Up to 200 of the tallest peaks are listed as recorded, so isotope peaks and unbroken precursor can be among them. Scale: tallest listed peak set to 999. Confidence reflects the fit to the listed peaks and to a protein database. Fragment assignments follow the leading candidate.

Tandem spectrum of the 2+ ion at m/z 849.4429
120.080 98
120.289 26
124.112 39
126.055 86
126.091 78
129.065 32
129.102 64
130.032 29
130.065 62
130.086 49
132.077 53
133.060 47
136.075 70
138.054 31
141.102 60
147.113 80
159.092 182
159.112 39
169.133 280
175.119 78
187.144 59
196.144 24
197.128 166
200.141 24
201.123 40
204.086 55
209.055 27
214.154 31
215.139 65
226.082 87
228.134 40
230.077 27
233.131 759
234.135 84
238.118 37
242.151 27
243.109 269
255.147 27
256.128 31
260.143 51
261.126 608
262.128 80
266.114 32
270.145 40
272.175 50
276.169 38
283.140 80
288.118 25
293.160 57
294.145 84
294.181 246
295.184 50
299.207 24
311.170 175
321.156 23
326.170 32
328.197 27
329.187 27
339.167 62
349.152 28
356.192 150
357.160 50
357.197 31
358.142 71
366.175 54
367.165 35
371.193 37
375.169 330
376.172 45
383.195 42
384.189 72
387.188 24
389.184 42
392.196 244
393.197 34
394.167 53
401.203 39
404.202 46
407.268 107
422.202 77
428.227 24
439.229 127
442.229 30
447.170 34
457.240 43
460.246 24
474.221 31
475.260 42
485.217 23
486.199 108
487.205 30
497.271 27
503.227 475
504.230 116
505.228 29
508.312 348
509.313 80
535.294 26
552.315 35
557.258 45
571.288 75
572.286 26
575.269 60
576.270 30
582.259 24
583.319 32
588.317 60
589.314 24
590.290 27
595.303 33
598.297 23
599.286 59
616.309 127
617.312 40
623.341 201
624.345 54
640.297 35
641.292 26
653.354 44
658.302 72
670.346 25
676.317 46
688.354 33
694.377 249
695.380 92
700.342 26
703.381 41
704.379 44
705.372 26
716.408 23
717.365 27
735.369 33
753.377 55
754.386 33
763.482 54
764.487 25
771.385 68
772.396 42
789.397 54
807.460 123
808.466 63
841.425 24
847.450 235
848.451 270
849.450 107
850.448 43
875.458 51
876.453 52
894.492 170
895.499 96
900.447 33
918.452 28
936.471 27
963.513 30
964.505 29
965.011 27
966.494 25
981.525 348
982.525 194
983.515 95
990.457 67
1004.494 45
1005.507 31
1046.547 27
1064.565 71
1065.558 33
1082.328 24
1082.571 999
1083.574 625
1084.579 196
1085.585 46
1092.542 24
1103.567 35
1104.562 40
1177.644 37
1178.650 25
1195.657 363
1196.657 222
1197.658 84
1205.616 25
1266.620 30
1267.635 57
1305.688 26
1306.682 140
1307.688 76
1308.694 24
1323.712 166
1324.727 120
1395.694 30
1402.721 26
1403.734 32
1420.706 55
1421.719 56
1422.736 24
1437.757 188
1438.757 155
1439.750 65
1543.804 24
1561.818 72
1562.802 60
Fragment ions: 147.11 y1+ | 294.18 y2+ | 407.27 y3+ | 508.31 y4+ | 623.34 y5+ | 694.38 y6+ | 807.46 y7+ | 894.49 y8+ | 981.53 y9+ | 1082.57 y10+ | 1195.66 y11+ | 1323.71 y12+ | 1437.76 y13+ | 261.13 b2+ | 375.17 b3+ | 503.23 b4+ | 616.31 b5+ | 717.37 b6+ | 129.10 y1-H2O+ | 130.09 y1-NH3+ | 276.17 y2-H2O+ | 963.51 y9-H2O+ | 1064.57 y10-H2O+ | 1177.64 y11-H2O+ | 1306.68 y12-NH3+ | 653.35 y12-H2O++ | 197.13 b2-CH4SO+ | 311.17 b3-CH4SO+ | 357.16 b3-H2O+ | 358.14 b3-NH3+ | 439.23 b4-CH4SO+ | 485.22 b4-H2O+ | 486.20 b4-NH3+ | 552.32 b5-CH4SO+ | 598.30 b5-H2O+ | 599.29 b5-NH3+ | 233.13 a2+ | 588.32 a5+ | 187.14 int(IT-CO) | 201.12 int(SL) | 214.15 int(QI-CO) | 215.14 int(IT) | 228.13 int(LN) | 242.15 int(QI) | 243.11 int(NQ) | 288.12 int(ADT) | 356.19 int(LNQ) | 387.19 int(SLAD) | 401.20 int(LADT) | 457.24 int(NQIT) | 120.08 immonium F | 234.14 a2+ iso1 | 262.13 b2+ iso1 | 295.18 y2+ iso1 | 357.20 int(LNQ) iso1 | 376.17 b3+ iso1 | 487.21 b4-NH3+ iso1 | 504.23 b4+ iso1 | 509.31 y4+ iso1 | 617.31 b5+ iso1 | 624.35 y5+ iso1 | 695.38 y6+ iso1 | 808.47 y7+ iso1 | 895.50 y8+ iso1 | 982.53 y9+ iso1 | 1083.57 y10+ iso1 | 1084.58 y10+ iso2 | 1085.59 y10+ iso3 | 1178.65 y11-H2O+ iso1 | 1196.66 y11+ iso1 | 1197.66 y11+ iso2 | 1307.69 y12-NH3+ iso1 | 1308.69 y12-NH3+ iso2 | 1324.73 y12+ iso1 | 1438.76 y13+ iso1 | 1439.75 y13+ iso2
Ranking:
* M(ox)LNQITSSLADTLFK | 0.99
Modifications: oxidation on M1 | Chemical formula: C74H124N18O25S | Monoisotopic mass: 1696.8706 Da | Error: +0.4 ppm | Explained intensity: 64% | Bond coverage: 13 of 14 | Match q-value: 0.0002 | Measured neutral mass: 1696.871 Da

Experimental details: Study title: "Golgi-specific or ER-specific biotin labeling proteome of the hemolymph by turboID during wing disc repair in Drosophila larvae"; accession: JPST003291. The sample was taken from Drosophila melanogaster. Protease used: trypsin. Instrument: Q Exactive; fragmentation: HCD.